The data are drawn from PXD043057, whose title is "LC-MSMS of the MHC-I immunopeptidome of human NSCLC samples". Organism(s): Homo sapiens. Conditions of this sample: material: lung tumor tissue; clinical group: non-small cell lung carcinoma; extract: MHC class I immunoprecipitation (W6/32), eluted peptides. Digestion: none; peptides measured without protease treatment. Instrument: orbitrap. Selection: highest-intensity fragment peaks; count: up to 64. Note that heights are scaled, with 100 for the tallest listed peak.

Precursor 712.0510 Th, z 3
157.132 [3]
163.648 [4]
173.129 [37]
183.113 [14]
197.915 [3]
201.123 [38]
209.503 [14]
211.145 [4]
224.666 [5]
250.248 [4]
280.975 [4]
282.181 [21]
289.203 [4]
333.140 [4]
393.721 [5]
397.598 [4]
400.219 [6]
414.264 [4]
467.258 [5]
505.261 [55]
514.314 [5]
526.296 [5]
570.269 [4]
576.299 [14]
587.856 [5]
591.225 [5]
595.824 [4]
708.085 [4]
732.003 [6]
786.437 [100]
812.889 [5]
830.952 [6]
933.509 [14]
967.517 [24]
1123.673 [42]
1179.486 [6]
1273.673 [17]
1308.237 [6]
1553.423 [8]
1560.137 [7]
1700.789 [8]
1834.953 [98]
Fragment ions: {"y(5)": 505.261, "y(6) +A": 576.299, "y(8) +PL": 786.437, "y(8)^2": 393.721, "y(9) +F": 933.509, "y(9)^2": 467.258, "y(13)": 1273.673, "y(17)^2": 830.952, "y(19) +SS": 1834.953, "y(20)^2 +V": 967.517, "b(2) +VT": 201.123, "b(2)-18": 183.113, "b(3)-18": 282.181, "a(2)": 173.129, "internal PL": 211.145, "internal SSAS": 333.140, "internal PSSK": 400.219}
Candidate: VTVSSASTKGPSVFPLAPSSKS
Confidence in the match: strong
Modifications: none
Chemical formula: C94H156N24O32
Matched intensity: 73%
Protein's organism: Homo sapiens
Residues the ladder does not order: V1-T2, A6-K9, G10-V13, P15-L16, P18-S22